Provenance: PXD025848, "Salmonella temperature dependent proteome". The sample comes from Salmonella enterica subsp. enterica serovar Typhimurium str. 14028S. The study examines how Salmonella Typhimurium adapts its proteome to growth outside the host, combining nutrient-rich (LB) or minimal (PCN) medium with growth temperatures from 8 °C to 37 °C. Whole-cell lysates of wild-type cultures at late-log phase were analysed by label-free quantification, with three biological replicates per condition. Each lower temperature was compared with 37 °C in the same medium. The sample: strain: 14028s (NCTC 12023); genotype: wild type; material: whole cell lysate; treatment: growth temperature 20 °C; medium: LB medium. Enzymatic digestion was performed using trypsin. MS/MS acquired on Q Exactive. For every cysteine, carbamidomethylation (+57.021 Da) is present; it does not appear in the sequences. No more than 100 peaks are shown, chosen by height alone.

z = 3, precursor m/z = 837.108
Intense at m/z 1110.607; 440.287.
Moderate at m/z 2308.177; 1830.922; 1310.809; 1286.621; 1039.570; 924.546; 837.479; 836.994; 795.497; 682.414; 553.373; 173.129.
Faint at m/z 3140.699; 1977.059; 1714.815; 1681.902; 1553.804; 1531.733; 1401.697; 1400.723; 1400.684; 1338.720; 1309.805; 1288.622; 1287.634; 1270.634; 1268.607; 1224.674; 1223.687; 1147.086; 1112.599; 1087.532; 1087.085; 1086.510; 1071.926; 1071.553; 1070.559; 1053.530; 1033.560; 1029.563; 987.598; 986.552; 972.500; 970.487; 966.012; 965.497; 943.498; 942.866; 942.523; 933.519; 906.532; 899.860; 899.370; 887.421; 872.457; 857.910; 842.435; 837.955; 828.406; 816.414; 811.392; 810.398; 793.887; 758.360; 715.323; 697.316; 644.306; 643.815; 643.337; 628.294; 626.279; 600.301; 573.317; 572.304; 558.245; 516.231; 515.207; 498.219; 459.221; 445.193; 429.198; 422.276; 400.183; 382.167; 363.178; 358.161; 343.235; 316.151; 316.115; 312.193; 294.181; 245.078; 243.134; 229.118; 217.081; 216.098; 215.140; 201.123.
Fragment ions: y3 = 343.235 | y4 = 440.287 | y5 = 553.373 | y6 = 682.414 | y7 = 795.497 | y8 = 924.546 | y9 = 1039.570 | y10 = 1110.607 | y11 = 1223.687 | y12 = 1338.720 | y14 = 1553.804 | y15 = 1681.902 | y17++ = 933.519 | b2 = 201.123 | b3 = 316.151 | b4 = 445.193 | b5 = 516.231 | b7 = 715.323 | b8 = 828.406 | b10 = 1070.559 | b12 = 1286.621 | b12++ = 643.815 | b16 = 1714.815 | b16++ = 857.910 | y4-H2O = 422.276 | y8-H2O = 906.532 | y18-NH3 = 1977.059 | b5-H2O = 498.219 | b6-H2O = 626.279 | b7-H2O = 697.316 | b8-H2O = 810.398 | b8-NH3 = 811.392 | b10-NH3 = 1053.530 | b12-H2O = 1268.607 | a2 = 173.129 | EL-CO internal = 215.140 | NT internal = 216.098 | TD internal = 217.081 | LD internal = 229.118 | EL internal = 243.134 | DE internal = 245.078 | PPV internal = 294.181 | DEA internal = 316.115 | LDE internal = 358.161 | EAQA internal = 400.183 | LDEA internal = 429.198 | KNTD internal = 459.221 | b12 13C = 1287.634
Ranked matches:
1. SLDEAQAIKNTDIADELELPPVK [99%]
PTMs: none | Elemental formula: C109H181N27O40 | Matched intensity: 66% | Neutral mass: 2508.302 Da | Order not fixed by the main ion series: S1-L2, P21-K23